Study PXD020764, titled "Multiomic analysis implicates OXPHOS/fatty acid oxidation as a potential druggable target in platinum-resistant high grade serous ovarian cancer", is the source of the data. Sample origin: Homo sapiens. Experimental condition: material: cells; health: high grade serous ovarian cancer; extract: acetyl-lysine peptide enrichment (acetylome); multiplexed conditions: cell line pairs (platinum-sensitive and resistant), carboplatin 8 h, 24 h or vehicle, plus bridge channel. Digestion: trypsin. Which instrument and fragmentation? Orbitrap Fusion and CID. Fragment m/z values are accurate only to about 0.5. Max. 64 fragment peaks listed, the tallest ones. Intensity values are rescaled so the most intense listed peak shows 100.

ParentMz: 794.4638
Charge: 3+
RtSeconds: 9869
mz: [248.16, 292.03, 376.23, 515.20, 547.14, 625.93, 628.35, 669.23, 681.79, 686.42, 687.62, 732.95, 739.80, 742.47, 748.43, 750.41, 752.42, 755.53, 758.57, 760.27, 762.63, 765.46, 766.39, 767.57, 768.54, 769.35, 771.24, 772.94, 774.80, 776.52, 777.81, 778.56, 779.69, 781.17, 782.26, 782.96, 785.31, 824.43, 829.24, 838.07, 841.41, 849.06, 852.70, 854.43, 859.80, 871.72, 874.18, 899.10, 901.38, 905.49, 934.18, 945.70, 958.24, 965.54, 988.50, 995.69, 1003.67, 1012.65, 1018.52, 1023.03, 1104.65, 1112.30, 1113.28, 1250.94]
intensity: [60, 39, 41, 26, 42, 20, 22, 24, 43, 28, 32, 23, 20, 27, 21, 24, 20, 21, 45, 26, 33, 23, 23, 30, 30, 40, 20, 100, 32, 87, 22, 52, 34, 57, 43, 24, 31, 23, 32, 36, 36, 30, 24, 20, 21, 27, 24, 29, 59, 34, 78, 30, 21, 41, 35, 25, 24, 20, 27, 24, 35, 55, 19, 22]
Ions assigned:
y1	376.23
b3	515.20
y8++	625.93
b4	628.35
b5	742.47
b11++	771.24
y5-NH3	824.43
y5	841.41
b6	905.49
y13++	934.18
y6	988.50
b15++	1003.67
b7	1018.52
First choice: [TMT6plex]-LGDLNYLIYVFPDRPK[TMT6plex]
Certainty: fairly high
PTMs: a TMT 6/10/11-plex tag on the N-terminus and a TMT 6/10/11-plex tag on K16
Formula: C108[13C]8H179N23[15N]2O28
Theoretical neutral mass: 2380.3560 Da
Explained intensity: 19%
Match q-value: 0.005
Protein match: Signal transducer and activator of transcription 5B (STAT5B, P51692)
Position in protein: 660-675
Measured neutral mass: 2380.370 Da
Order not fixed by the main ion series: L1-D3, Y9-V10, P12-P15